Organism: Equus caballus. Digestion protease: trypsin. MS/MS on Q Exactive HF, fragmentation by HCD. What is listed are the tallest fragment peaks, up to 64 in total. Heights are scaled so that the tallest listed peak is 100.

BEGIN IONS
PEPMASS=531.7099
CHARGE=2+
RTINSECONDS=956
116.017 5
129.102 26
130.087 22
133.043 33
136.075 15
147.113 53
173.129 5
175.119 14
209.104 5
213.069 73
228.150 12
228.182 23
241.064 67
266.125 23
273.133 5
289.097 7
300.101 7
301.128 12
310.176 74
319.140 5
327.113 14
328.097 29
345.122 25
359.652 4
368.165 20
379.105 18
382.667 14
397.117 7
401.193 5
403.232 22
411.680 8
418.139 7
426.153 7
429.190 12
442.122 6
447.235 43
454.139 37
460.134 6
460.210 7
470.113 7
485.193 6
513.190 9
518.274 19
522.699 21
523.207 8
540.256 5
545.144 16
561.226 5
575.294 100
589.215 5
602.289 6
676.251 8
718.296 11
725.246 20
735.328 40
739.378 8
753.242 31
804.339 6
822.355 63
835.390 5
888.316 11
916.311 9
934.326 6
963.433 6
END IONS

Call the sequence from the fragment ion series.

The precursor has m/z 531.7099 and charge 2+, which gives a neutral mass of 1061.405 Da.

y series, C-terminal end first, starting from the mass of water plus a proton (19.018):
y1 147.113: +128.095 = K
y2 310.176: +163.063 = Y
y3 447.235: +137.059 = H
y4 518.274: +71.039 = A
y5 575.294: +57.020 = G
y6 735.328: +160.034 = C(+57.02)
y7 822.355: +87.027 = S
The last y ion falls 240.06 short of MH+, which corresponds to residues not identified by this step

For the b series, read from the N-terminus and start from a proton (1.007):
b? 241.064: +240.057 = residues not identified by this step
b? 328.097: +87.033 = S
b? 545.144: +217.047 = tentatively C(+57.02) + G, order unknown
b? 753.242: +208.098 = tentatively A + H, order unknown
b? 916.311: +163.069 = Y
Remainder from the last b ion to MH+ minus water: 128.09 = K

These singly charged ions give only part of the sequence: (240.057 Da)SC(+57.02)GAHYK.

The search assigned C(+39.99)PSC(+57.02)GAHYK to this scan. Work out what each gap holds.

C(+39.99)P accounts for the 240.057 gap (calc. 240.057).
The whole peptide comes to 1061.406 Da, against 1061.405 measured.

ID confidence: highly likely, 90%
Labelled peaks:
m/z 116.017: a1
m/z 129.102: y1-H2O
m/z 130.087: y1-NH3
m/z 133.043: immonium C(cam)
m/z 136.075: immonium Y
m/z 147.113: y1
m/z 209.104: AH internal
m/z 213.069: a2
m/z 241.064: b2
m/z 266.125: GAH internal
m/z 273.133: HY-CO internal
m/z 289.097: C(+57.02)GA internal
m/z 300.101: a3
m/z 301.128: HY internal
m/z 310.176: y2
m/z 327.113: PSC(+57.02)-H2O internal
m/z 328.097: b3
m/z 345.122: PSC(+57.02) internal
m/z 359.652: y6-NH3 2+
m/z 368.165: y6 2+
m/z 411.680: y7 2+
m/z 426.153: C(+57.02)GAH internal
m/z 429.190: GAHY internal
m/z 447.235: y3
m/z 460.210: y8 2+
m/z 470.113: b4-H2O
m/z 518.274: y4
m/z 522.699: precursor-H2O 2+
m/z 545.144: b5
m/z 575.294: y5
m/z 718.296: y6-NH3
m/z 725.246: a7
m/z 735.328: y6
m/z 753.242: b7
m/z 804.339: y7-H2O
m/z 822.355: y7
m/z 888.316: a8
m/z 916.311: b8